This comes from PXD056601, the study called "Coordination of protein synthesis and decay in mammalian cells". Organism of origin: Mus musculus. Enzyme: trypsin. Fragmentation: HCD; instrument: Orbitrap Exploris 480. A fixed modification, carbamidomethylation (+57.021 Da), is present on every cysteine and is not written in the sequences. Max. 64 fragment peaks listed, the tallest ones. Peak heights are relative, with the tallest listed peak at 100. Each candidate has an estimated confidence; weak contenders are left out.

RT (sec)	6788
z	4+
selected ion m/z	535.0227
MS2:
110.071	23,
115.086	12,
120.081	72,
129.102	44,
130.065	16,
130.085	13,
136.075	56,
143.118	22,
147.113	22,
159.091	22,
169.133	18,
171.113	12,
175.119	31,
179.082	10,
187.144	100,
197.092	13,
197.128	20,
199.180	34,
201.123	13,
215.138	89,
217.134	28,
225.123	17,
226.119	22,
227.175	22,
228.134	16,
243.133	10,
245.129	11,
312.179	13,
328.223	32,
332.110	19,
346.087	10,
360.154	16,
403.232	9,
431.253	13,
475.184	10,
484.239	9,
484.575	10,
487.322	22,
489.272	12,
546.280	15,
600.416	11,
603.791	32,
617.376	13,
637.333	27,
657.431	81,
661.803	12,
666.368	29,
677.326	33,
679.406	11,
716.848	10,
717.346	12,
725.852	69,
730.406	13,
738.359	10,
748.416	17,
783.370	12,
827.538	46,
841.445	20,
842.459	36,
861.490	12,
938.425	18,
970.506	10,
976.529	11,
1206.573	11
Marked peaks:
147.113 → y(1) +K
489.272 → y(4) +RGE
617.376 → y(5) +K
748.416 → y(6) +M
861.490 → y(7) +L
431.253 → y(7)²⁺
976.529 → y(8) +D
546.280 → y(9)²⁺ +D
1206.573 → y(10) +D
603.791 → y(10)²⁺
677.326 → y(11)²⁺ +F
725.852 → y(12)²⁺ +P
484.239 → y(12)³⁺
783.370 → y(13)²⁺ +D
215.138 → b(2) +TI
328.223 → b(3) +I
129.102 → y(1)-H2O
130.085 → y(1)-NH3
730.406 → y(6)-H2O
716.848 → y(12)-H2O²⁺
717.346 → y(12)-NH3²⁺
197.128 → b(2)-H2O
187.144 → a(2)
199.180 → internal-II-CO
217.134 → internal-PF-CO
227.175 → internal-II
245.129 → internal-PF
346.087 → internal-DDD
360.154 → internal-DPF
475.184 → internal-DPFD
120.081 → F immonium
484.575 → y(12)³⁺ iso1
Sequences that fit:
1) TIILMDPFDDDLMKRGEK 0.99
Mods: none | Share of listed intensity explained: 55% | Backbone bonds with an ion: 13 of 17 | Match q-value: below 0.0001 | From protein: Long-chain-fatty-acid--CoA ligase 5 (Acsl5, Q8JZR0) | Protein's organism: Mus musculus | Measured neutral mass: 2136.062 Da | Residues the ladder does not order: T1-I2, L4-M5, R15-E17